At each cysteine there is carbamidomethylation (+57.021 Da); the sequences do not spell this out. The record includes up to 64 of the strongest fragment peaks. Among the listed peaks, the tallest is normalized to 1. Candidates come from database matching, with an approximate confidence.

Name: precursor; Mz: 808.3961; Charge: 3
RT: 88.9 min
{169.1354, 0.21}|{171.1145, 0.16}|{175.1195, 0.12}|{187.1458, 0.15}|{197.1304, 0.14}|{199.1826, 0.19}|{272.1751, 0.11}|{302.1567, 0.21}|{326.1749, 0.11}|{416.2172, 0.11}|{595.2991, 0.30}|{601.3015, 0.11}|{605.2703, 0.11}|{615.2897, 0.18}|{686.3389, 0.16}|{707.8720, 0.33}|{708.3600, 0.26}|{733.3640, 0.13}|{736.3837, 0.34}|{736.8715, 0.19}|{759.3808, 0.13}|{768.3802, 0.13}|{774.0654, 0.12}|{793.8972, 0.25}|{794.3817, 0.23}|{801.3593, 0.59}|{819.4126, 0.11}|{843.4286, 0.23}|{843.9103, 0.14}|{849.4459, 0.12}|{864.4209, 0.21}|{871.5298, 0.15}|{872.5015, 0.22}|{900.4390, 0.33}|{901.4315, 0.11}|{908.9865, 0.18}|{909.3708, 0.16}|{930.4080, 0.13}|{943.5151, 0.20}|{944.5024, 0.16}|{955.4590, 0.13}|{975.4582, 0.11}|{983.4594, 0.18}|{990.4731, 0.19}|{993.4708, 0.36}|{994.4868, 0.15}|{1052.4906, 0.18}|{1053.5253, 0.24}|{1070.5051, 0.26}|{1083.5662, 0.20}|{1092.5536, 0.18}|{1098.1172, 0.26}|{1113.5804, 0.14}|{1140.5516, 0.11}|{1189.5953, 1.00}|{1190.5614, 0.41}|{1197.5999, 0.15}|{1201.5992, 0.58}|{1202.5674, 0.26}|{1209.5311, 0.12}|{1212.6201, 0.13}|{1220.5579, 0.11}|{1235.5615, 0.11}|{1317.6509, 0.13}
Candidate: GSEGLYMVN[Deamidated]GPPHFTESTVFPR (70%)
Measured neutral mass: 2422.166 Da
Peak identities:
175.1195  y1
272.1751  y2
707.8720  y12(2+)
736.3837  y13(2+)
793.8972  y14(2+)
843.4286  y15(2+)
900.4390  y16-NH3(2+)
990.4731  y17(2+)
1083.5662  y9
1317.6509  y11

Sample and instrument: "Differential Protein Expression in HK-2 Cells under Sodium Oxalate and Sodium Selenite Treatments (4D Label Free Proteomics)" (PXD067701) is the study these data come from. In terms of species, the sample is from Homo sapiens. Recorded for this sample: strain: HK-2; material: cells. Enzyme: trypsin. Instrument: Q Exactive; fragmentation: HCD.